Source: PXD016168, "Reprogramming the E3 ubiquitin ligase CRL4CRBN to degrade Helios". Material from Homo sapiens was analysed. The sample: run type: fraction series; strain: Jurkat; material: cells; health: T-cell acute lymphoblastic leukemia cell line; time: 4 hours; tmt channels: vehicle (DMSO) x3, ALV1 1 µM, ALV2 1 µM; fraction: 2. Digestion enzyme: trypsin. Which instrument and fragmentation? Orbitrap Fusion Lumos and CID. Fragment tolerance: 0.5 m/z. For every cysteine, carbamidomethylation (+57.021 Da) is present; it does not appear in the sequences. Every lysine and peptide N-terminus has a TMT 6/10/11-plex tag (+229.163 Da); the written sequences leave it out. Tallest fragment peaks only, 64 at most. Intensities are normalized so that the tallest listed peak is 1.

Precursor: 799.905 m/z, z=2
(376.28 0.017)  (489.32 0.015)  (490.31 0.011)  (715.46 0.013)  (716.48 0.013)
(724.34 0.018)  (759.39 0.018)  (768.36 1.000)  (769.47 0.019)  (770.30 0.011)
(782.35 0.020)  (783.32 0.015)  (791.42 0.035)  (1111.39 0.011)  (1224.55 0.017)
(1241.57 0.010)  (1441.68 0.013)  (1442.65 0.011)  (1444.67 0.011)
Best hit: EMM(ox)CSPELK (prob. 0.80); alternatively EM(ox)MCSPELK (prob. 0.05)
Protein match: TBC1 domain family member 2B (TBC1D2B, Q9UPU7)
Protein's organism: Homo sapiens
Precursor neutral mass: 1597.795 Da
Ion assignments for the leading candidate: 376.28 (y1) | 489.32 (y2)